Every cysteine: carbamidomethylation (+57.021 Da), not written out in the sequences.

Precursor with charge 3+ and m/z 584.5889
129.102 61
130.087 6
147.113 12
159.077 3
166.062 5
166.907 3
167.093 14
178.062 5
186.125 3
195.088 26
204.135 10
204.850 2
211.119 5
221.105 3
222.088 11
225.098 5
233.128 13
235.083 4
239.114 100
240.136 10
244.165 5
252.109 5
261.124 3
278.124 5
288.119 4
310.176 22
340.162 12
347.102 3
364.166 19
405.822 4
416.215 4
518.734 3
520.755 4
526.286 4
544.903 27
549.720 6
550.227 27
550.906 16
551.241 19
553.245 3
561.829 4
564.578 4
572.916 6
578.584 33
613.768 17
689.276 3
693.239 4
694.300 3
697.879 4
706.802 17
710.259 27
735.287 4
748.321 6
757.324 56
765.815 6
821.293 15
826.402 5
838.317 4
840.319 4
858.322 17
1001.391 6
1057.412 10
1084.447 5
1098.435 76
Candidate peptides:
1) THTGEKPYQCGECGK [0.85]
Mods: only the fixed ones
Chemical formula: C71H110N22O26S2
Theoretical neutral mass: 1750.7403 Da
Precursor error: +2.6 ppm
Intensity explained: 72%
Cleavages seen: 12 of 14
Measured neutral mass: 1750.745 Da
What each peak is:
147.11: y1
204.14: y2
364.17: y3
550.23: y5
710.26: y6
838.32: y7
1001.39: y8
1098.44: y9
549.72: y9++
613.77: y10++
706.80: y12++
757.32: y13++
550.91: y14+++
239.11: b2
340.16: b3
129.10: y1-H2O
130.09: y1-NH3
186.13: y2-H2O
693.24: y6-NH3
821.29: y7-NH3
748.32: y13-H2O++
221.11: b2-H2O
765.82: b13-H2O++
211.12: a2
578.58: parent-H2O+++
159.08: internal TG
233.13: internal PY-CO
261.12: internal PY
288.12: internal TGE
347.10: internal CGE
416.22: internal TGEK
551.24: y14+++ iso1

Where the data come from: Source species: Homo sapiens. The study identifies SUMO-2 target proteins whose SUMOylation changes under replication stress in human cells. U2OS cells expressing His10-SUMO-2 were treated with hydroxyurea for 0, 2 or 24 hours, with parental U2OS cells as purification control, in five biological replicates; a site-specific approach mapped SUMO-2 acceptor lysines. Conditions of this sample: strain: U2OS; treatment: hydroxyurea; time: 2 h; extract: His10-SUMO-2 conjugate purification (denaturing). The sample was digested using trypsin. Ions fragmented via HCD.